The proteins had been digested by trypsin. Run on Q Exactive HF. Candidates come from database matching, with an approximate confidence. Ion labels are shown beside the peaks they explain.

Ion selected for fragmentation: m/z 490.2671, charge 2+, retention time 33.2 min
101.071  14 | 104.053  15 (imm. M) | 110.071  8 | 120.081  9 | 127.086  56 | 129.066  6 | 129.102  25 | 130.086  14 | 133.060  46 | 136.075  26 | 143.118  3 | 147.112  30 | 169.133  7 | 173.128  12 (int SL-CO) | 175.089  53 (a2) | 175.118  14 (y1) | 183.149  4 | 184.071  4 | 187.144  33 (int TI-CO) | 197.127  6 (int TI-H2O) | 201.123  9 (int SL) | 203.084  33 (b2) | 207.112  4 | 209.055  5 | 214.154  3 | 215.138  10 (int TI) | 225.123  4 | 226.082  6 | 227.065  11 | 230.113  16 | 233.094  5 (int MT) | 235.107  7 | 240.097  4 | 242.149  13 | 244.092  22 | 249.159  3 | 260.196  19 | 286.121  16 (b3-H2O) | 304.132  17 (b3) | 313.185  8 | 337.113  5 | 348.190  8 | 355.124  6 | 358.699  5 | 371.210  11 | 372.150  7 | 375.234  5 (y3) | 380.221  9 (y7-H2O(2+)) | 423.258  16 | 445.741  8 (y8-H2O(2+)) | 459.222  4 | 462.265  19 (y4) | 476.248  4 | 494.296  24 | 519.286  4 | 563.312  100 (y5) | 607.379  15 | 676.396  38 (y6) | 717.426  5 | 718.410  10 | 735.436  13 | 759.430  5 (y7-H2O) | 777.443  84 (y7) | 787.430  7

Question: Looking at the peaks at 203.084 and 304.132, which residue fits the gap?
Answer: A residue mass of 101.048, that of threonine (T), matches the observed gap of 101.048.

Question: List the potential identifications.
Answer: AMTITSSLR
Confidence: 99%

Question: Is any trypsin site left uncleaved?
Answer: No, none.

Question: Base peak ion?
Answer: m/z 563.312 represents y5, namely the last 5 residues (TSSLR), charge 1+.

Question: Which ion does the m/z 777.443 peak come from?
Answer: m/z 777.443, ion y7, the last 7 residues (TITSSLR), charge 1+.